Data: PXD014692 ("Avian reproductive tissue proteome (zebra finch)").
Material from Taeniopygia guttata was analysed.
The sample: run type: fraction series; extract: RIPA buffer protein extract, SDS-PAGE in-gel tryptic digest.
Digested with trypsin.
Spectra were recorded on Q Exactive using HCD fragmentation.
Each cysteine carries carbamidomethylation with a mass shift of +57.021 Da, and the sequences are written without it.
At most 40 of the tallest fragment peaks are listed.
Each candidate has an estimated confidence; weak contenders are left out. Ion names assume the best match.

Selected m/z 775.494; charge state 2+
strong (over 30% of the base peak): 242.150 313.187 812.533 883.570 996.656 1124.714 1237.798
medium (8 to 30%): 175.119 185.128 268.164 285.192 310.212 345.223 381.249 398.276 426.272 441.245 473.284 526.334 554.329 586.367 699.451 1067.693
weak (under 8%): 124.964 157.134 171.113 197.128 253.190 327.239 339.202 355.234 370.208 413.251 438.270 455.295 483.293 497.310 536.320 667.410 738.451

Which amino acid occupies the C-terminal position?
R (arginine).

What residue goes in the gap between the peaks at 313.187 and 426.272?
Delta = 113.085; match: leucine or isoleucine (L/I) (residue mass 113.084).

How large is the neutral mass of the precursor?
M = (m/z − 1.00728) × 2 = 1548.973 Da.

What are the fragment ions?
int LA-CO 157.134; int GL 171.113; y1 175.119; int LA 185.128; b3 242.150; a4 285.192; b4 313.187; y3 345.223; int LLQ 355.234; a5 398.276; b5 426.272; a6 455.295; y4 473.284; b6 483.293; a7 526.334; b7-H2O 536.320; b7 554.329; y5 586.367; b8 667.410; y6 699.451; b9 738.451; y7 812.533; y8 883.570; y9 996.656; y10 1067.693; y11 1124.714; y12 1237.798

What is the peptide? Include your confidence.
AGLALGALALLLQGLR (99%)